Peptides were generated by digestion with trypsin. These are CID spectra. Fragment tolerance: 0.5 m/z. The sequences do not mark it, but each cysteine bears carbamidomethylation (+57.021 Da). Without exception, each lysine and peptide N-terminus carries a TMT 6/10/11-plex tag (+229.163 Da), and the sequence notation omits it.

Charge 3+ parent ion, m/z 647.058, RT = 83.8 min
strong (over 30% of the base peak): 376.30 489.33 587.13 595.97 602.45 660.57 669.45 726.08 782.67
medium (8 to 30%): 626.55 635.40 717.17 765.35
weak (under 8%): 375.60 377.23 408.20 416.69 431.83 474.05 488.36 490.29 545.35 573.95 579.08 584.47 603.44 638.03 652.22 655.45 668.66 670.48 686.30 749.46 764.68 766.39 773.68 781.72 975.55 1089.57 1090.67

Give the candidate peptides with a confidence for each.
VCYLPLNTFLLK (almost certain)

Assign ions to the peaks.
mz,ion
376.30,y(1)
377.23,y(1) isotope
488.36,b(6)++
489.33,y(2)
490.29,y(2) isotope
545.35,b(7)++
584.47,y(3)-H2O
595.97,b(8)++
602.45,y(3)
603.44,y(3) isotope
635.40,y(9)-H2O++
652.22,b(3)
660.57,b(9)-H2O++
669.45,b(9)++
717.17,y(10)-H2O++ or b(10)-H2O++
726.08,y(10)++ or b(10)++
749.46,y(4)
765.35,b(4)
766.39,b(4) isotope
782.67,b(11)++
975.55,b(6)
1089.57,b(7)
1090.67,b(7) isotope

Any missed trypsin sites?
Zero missed sites.

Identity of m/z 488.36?
Peak at m/z 488.36, assigned b(6)++: the first 6 residues (VCYLPL), charge 2+.

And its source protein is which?
FERM, ARHGEF and pleckstrin domain-containing protein 2 (FARP2, O94887), residues 669 to 680.